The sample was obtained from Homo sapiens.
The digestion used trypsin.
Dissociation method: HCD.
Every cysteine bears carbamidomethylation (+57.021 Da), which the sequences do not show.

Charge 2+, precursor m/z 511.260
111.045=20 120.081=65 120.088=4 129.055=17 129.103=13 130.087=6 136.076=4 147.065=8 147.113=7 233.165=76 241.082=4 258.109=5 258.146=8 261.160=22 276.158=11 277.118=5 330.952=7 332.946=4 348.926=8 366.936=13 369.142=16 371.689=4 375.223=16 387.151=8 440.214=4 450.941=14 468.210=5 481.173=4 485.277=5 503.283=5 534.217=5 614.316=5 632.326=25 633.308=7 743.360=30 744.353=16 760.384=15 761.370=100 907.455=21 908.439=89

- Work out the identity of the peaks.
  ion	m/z
y1 +K	147.11
y2 +E	276.16
y3 +V	375.22
y4 +Q	503.28
y5 +E	632.33
y6 +Q[+0.9840]	761.37
y7 +F	908.44
b2 +IF	261.16
y1-H2O	129.10
y1-NH3	130.09
y2-H2O	258.15
y4-H2O	485.28
y5-H2O	614.32
y6-H2O	743.36
a2	233.17
int(EQ)	258.11
int(FQ[+0.9840])	277.12
int(Q[+0.9840]EQ-H2O)	369.14
int(Q[+0.9840]EQ)	387.15
int(FQ[+0.9840]EQ)	534.22
immonium F	120.08

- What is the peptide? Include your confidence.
  IFQ[+0.9840]EQVEK
Posterior probability: 85%
Also possible: anything else, 15%

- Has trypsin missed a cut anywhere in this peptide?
  No missed sites.

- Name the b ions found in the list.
  b2.

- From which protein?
  COUP transcription factor 2 (NR2F2, P24468), residues 294 to 301 (other genes whose proteins hold it: 1).